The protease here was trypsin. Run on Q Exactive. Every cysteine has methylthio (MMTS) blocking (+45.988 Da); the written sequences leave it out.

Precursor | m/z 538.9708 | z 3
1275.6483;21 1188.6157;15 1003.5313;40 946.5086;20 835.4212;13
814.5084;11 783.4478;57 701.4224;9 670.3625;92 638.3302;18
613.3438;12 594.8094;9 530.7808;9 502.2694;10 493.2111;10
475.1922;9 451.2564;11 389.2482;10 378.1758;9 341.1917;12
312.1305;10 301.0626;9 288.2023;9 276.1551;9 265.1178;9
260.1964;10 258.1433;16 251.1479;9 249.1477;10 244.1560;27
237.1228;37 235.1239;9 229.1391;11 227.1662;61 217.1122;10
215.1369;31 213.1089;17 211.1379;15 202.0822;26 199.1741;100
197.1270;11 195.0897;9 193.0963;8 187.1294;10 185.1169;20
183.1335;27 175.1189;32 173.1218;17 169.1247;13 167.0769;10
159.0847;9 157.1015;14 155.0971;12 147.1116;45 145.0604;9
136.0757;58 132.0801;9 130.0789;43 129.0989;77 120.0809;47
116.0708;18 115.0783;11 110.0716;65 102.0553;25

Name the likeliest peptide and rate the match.
ILISGGAGYIGSHTLR
Estimated confidence: 99%
Other candidates: none found

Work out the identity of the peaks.
670.3625 is y(6)+ | 110.0716 is immonium H | 136.0757 is immonium Y | 783.4478 is y(7)+ | 1003.5313 is y(9)+ | 175.1189 is y(1)+ | 202.0822 is int(SGG) | 1275.6483 is y(13)+ | 946.5086 is y(8)+ | 638.3302 is y(13)++ | 258.1433 is int(ISG) | 1188.6157 is y(12)+ | 613.3438 is y(5)+ | 389.2482 is y(3)+ | 502.2694 is y(9)++ | 594.8094 is y(12)++ | 288.2023 is y(2)+